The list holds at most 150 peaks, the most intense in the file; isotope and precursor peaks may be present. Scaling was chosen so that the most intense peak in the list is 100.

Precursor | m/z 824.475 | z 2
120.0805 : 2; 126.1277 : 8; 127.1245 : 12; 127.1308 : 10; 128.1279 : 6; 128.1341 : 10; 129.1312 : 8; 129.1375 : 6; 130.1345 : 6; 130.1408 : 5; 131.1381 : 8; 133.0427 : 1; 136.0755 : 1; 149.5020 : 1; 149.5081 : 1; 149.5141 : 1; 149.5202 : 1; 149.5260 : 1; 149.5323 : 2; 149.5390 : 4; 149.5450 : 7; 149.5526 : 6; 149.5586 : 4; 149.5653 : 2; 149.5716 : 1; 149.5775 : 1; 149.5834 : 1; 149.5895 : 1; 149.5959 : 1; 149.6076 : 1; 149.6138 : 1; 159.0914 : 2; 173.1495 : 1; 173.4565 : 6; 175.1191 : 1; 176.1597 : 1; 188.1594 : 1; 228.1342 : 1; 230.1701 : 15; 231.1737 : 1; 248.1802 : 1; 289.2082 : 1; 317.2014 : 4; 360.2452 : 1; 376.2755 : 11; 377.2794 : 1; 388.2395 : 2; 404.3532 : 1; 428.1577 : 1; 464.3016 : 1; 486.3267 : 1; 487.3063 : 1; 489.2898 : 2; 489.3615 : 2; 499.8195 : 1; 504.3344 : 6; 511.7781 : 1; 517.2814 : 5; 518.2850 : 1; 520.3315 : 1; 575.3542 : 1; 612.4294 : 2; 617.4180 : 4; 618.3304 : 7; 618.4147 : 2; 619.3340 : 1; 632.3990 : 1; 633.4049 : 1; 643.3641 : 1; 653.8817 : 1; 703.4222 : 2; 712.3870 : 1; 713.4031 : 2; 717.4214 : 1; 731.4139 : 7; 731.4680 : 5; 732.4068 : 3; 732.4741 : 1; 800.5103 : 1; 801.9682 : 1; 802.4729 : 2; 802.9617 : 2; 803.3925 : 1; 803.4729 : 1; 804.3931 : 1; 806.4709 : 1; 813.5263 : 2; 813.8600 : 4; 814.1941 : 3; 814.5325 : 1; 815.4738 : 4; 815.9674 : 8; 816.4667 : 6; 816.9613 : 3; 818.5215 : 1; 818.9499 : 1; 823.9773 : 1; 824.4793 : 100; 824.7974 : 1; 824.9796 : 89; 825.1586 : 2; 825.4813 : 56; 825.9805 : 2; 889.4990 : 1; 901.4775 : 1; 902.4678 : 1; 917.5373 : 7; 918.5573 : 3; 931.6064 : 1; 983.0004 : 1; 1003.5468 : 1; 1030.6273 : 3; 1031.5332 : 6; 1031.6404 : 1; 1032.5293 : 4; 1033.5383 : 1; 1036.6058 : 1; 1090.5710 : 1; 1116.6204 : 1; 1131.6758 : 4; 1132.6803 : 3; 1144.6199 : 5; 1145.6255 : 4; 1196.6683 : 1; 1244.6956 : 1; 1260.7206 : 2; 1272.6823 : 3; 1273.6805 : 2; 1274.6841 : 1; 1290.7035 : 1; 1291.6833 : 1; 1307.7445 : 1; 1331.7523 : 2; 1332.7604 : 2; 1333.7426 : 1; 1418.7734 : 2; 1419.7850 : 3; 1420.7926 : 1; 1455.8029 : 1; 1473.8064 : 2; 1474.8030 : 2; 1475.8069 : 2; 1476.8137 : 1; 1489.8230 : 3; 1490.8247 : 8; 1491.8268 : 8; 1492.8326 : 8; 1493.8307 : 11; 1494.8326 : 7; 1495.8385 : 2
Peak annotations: reporter at 126.1277, reporter at 127.1245, reporter at 127.1308, reporter at 128.1279, reporter at 128.1341, reporter at 129.1312, reporter at 129.1375, reporter at 130.1345, reporter at 130.1408, reporter at 131.1381, W immonium at 159.0914, cleaved tag at 230.1701, cleaved tag M+1 at 231.1737, a1 at 289.2082, b1 at 317.2014, a2 at 360.2452, y1 at 376.2755, y1 M+1 at 377.2794, b2 at 388.2395, y2-H2O at 486.3267, y2-NH3 at 487.3063, a3 at 489.2898, y2 at 504.3344, b3 at 517.2814, b3 M+1 at 518.2850, y3 at 617.4180, b4 at 618.3304, b4 M+1 at 619.3340, a5 at 703.4222, b5-H2O at 713.4031, b5 at 731.4139, y4 at 731.4680, y4 M+1 at 732.4741, parent-H2O²⁺ at 815.4738, parent-NH3²⁺ at 815.9674, parent-NH3²⁺ M+1 at 816.4667, parent-NH3²⁺ M+2 at 816.9613, parent²⁺ at 824.4793, parent²⁺ M+1 at 824.9796, parent²⁺ M+2 at 825.4813, parent²⁺ M+3 at 825.9805, y5 at 917.5373, a7 at 1003.5468, y6 at 1030.6273, b7 at 1031.5332, b7 M+1 at 1032.5293, b7 M+2 at 1033.5383, a8 at 1116.6204, y7 at 1131.6758, y7 M+1 at 1132.6803, b8 at 1144.6199, b8 M+1 at 1145.6255, y8 at 1260.7206, b9 at 1272.6823, b9 M+1 at 1273.6805, b9 M+2 at 1274.6841, y9 at 1331.7523, y9 M+1 at 1332.7604
Shortlist: {"[TMT6plex]-SAETLWNIQK[TMT6plex]": "99%"}
Molecular formula: C69[13C]8H124N16[15N]2O21
Calculated mass: 1646.9398 Da
Matched intensity: 73%
Backbone bonds with an ion: 9 of 9
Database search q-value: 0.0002
Protein: L-lactate dehydrogenase C chain (LDHC, P07864)
Protein's organism: Homo sapiens
Residues the ladder does not order: none

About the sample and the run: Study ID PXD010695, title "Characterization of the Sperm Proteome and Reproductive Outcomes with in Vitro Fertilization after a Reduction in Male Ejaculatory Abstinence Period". The sample comes from Homo sapiens. Sample conditions: material: sperm from semen; clinical group: normal. The digestion used trypsin. Fragmentation by HCD; spectra measured on Orbitrap Fusion.